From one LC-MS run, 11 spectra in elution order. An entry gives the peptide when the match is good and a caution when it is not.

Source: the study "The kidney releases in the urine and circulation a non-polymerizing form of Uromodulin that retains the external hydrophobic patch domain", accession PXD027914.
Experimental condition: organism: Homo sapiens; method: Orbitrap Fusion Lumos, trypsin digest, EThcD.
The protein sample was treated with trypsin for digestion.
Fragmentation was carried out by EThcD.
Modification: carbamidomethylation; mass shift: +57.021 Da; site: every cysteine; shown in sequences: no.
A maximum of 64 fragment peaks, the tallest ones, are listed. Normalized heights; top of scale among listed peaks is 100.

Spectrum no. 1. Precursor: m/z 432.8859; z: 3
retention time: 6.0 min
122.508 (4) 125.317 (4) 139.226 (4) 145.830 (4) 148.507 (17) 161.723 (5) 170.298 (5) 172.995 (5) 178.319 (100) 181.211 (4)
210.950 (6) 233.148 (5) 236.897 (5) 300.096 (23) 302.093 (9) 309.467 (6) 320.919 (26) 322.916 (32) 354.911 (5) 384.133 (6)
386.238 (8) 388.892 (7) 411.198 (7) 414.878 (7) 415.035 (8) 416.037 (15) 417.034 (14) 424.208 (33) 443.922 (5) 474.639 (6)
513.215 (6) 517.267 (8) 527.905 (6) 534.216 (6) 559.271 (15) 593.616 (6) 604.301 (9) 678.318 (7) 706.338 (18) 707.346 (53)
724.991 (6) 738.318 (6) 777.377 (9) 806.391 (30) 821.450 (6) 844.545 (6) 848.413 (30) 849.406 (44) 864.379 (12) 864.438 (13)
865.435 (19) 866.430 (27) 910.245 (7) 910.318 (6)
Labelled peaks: nothing assigned
Peptide call: not identified
Measured neutral mass: 1295.636 Da

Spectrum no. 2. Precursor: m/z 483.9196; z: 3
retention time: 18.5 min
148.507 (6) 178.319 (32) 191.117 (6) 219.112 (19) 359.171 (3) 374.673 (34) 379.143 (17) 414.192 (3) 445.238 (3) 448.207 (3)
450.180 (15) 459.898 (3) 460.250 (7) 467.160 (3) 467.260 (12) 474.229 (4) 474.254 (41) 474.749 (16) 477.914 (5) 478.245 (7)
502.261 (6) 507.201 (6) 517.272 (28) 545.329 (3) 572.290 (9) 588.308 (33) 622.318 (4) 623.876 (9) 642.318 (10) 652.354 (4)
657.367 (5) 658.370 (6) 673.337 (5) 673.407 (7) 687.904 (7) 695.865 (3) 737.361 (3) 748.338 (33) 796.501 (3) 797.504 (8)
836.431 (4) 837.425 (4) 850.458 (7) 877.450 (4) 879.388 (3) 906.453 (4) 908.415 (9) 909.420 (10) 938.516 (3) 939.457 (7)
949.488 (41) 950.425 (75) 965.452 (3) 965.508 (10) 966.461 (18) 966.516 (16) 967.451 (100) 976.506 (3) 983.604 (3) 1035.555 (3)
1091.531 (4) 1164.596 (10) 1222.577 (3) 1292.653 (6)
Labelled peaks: 673.34 = z6; 976.51 = z8; 1091.53 = z9; 622.32 = c5; 1035.56 = c8; 1164.60 = c9; 1292.65 = c11; 477.91 = precursor-H2O³⁺; 478.25 = precursor-NH3³⁺
Peptide call: QLTDFRKEEAGR (60%)
Measured neutral mass: 1448.737 Da

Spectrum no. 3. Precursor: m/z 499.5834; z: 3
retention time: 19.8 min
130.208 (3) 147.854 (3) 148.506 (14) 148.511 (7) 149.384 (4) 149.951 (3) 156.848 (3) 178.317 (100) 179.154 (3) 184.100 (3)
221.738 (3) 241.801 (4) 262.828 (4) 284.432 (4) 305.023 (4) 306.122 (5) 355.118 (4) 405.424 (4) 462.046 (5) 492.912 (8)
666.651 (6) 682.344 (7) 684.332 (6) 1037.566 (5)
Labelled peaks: nothing assigned
Peptide call: no peptide assigned
Measured neutral mass: 1495.728 Da

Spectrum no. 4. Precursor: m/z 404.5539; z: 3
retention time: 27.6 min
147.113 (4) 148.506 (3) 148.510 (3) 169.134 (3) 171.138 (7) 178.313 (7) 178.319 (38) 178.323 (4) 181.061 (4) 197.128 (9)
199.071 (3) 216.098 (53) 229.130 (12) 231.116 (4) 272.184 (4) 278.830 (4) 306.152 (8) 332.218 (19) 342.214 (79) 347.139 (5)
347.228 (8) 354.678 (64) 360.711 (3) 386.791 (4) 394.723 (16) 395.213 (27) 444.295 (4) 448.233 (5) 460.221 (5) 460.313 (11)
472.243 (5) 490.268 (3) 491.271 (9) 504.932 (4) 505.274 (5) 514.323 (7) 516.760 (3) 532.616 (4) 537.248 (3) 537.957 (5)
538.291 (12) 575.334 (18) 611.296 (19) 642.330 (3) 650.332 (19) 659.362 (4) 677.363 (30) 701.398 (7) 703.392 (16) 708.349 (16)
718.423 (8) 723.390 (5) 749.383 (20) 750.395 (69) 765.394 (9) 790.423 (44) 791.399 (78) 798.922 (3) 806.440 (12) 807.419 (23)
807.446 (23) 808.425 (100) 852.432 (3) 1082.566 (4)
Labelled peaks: nothing assigned
Peptide call: unknown
Measured neutral mass: 1210.640 Da

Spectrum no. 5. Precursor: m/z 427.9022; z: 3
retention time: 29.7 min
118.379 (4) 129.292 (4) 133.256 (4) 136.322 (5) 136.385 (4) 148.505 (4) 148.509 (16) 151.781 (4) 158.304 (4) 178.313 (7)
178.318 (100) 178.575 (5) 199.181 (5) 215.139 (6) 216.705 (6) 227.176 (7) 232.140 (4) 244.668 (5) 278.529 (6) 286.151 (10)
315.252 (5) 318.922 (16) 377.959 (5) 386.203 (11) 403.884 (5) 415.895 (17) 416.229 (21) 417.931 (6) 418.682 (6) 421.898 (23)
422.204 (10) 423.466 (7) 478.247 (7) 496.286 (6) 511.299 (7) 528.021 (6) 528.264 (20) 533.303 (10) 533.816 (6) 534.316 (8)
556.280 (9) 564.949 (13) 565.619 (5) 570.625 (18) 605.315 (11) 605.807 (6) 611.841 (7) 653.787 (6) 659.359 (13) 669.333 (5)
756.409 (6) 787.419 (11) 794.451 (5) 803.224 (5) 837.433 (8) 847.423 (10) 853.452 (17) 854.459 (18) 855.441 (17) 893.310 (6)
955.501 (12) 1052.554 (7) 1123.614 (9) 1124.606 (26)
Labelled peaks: 232.14 = y2; 533.30 = y5; 528.26 = y10²⁺; 659.36 = z7; 787.42 = z8; 227.18 = b2; 496.29 = c4; 853.45 = c8; 1124.61 = c11; 199.18 = a2; 421.90 = precursor-H2O³⁺; 854.46 = c8 13C
Peptide call: LLDHQAASTLGR (90%)
Formula: C54H92N18O18; Monoisotopic mass: 1280.6837 Da; Share of listed intensity explained: 24%; Bonds covered: 7 of 11; Measured neutral mass: 1280.685 Da

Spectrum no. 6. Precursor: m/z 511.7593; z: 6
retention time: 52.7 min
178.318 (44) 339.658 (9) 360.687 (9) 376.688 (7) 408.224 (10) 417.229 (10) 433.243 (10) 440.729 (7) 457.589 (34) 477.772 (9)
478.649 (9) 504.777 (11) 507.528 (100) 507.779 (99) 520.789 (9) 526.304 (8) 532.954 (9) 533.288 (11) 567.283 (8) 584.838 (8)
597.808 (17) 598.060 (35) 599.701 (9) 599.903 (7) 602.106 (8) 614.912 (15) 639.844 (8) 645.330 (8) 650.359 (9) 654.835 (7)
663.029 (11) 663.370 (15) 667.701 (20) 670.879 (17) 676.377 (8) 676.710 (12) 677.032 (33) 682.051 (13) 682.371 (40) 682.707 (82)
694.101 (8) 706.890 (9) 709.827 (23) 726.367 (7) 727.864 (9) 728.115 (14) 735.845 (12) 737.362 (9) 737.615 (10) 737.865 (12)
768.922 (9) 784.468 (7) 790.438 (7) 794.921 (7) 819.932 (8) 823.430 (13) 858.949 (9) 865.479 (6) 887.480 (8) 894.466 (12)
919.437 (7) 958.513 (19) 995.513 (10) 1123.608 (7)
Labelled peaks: nothing assigned
Peptide call: no confident match
Measured neutral mass: 3064.512 Da

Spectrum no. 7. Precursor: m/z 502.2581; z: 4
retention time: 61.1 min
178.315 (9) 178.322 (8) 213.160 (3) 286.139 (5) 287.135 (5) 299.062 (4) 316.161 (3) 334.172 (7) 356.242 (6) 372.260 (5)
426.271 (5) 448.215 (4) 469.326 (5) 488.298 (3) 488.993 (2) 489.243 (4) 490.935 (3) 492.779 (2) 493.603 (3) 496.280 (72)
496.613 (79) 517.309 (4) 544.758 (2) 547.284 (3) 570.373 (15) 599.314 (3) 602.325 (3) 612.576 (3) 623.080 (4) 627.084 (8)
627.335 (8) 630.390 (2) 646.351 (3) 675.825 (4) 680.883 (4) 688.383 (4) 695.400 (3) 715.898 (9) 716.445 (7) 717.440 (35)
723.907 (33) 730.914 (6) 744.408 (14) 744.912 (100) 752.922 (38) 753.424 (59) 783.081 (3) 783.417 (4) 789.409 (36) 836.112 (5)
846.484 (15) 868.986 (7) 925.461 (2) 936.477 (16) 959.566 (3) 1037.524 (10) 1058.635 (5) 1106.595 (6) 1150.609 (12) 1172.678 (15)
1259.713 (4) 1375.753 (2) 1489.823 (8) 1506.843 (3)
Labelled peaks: nothing assigned
Peptide call: unidentified
Measured neutral mass: 2005.003 Da

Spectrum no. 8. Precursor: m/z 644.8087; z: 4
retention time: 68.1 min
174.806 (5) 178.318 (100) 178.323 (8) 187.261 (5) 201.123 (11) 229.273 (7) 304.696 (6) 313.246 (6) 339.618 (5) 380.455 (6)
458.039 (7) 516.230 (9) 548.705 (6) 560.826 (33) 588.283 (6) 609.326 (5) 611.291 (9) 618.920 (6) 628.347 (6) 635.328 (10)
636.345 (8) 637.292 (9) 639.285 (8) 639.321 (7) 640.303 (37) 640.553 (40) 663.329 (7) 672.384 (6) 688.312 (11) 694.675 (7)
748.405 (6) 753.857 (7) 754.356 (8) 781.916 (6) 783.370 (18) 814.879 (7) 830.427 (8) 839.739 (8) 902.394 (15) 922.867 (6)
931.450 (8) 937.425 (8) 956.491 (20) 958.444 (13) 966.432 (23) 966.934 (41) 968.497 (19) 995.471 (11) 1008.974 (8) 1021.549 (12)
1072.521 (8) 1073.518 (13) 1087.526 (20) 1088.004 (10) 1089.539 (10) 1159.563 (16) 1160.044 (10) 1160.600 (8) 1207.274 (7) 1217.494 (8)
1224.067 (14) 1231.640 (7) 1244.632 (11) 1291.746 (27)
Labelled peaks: 753.86 = y13²⁺; 783.37 = y22³⁺; 588.28 = z5; 663.33 = c7; 1087.53 = c11; 995.47 = c19²⁺; 1073.52 = c20²⁺; 754.36 = c21³⁺; 1224.07 = c23²⁺; 201.12 = a2; 640.30 = precursor-H2O⁴⁺; 640.55 = precursor-NH3⁴⁺
Peptide call: IDTGASTSSLHATDIEPFERDGEK (70%)
Measured neutral mass: 2575.206 Da

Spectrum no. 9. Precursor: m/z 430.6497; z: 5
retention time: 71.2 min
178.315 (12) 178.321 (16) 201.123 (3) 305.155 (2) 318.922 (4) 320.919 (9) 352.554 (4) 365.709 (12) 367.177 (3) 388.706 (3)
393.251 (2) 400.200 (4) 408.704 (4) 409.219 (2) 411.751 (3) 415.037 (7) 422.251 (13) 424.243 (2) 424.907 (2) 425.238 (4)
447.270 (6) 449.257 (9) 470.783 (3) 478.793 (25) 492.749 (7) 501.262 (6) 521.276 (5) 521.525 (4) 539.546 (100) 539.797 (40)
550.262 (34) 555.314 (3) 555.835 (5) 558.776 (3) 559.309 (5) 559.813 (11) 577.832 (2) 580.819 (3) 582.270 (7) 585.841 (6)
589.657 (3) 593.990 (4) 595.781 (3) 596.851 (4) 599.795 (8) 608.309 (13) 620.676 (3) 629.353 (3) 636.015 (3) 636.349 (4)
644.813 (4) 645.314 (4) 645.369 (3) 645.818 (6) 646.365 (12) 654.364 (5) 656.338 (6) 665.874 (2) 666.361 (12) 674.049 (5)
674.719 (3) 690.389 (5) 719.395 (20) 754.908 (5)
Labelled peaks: nothing assigned
Peptide call: no confident match
Measured neutral mass: 2148.212 Da

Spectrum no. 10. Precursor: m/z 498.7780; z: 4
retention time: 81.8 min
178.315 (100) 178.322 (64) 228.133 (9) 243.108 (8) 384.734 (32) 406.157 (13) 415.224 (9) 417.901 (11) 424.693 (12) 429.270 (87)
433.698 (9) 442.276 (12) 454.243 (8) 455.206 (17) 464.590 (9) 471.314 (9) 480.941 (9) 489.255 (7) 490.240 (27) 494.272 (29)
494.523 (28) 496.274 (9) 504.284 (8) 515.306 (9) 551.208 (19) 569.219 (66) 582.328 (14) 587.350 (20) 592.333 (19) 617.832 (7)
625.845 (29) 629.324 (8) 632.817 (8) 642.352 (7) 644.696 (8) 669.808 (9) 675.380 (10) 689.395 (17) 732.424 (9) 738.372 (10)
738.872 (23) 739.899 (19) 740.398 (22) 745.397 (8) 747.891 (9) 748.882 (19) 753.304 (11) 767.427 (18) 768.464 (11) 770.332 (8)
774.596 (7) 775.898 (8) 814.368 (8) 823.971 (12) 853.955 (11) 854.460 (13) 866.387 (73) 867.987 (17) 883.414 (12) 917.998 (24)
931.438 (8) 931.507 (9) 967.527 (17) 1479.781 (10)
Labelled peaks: 504.28 = y8²⁺; 582.33 = y10²⁺; 625.85 = y11²⁺; 515.31 = z4; 496.27 = z8²⁺; 617.83 = z11²⁺; 767.43 = z14²⁺; 823.97 = z15²⁺; 931.51 = z17²⁺; 243.11 = b2; 629.32 = b6; 675.38 = c13²⁺; 739.90 = c14²⁺; 853.96 = c16²⁺; 918.00 = c17²⁺; 642.35 = y5-H2O; 967.53 = b10-H2O; 494.27 = precursor-H2O⁴⁺; 494.52 = precursor-NH3⁴⁺; 740.40 = c14²⁺ 13C; 854.46 = c16²⁺ 13C
Peptide call: NQSLSVLSGVLPHEDLKR (99%)
Formula: C86H146N26O28; Monoisotopic mass: 1991.0800 Da; Share of listed intensity explained: 26%; Bonds covered: 12 of 17; Measured neutral mass: 1991.083 Da

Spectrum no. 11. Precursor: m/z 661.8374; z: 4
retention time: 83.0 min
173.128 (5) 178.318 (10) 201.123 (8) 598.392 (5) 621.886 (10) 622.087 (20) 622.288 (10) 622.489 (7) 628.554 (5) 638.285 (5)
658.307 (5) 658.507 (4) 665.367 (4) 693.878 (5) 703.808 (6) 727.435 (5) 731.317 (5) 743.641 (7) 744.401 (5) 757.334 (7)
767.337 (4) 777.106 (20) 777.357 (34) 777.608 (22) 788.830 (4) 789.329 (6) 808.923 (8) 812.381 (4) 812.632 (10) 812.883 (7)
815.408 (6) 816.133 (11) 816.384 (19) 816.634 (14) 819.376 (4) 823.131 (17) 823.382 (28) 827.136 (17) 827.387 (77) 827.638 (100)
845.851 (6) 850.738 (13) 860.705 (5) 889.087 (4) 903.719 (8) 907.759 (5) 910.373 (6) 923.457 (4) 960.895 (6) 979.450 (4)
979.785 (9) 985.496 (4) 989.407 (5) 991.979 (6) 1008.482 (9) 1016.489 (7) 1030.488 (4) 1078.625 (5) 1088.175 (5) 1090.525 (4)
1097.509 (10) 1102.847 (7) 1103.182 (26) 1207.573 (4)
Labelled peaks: nothing assigned
Peptide call: no confident match
Measured neutral mass: 2643.320 Da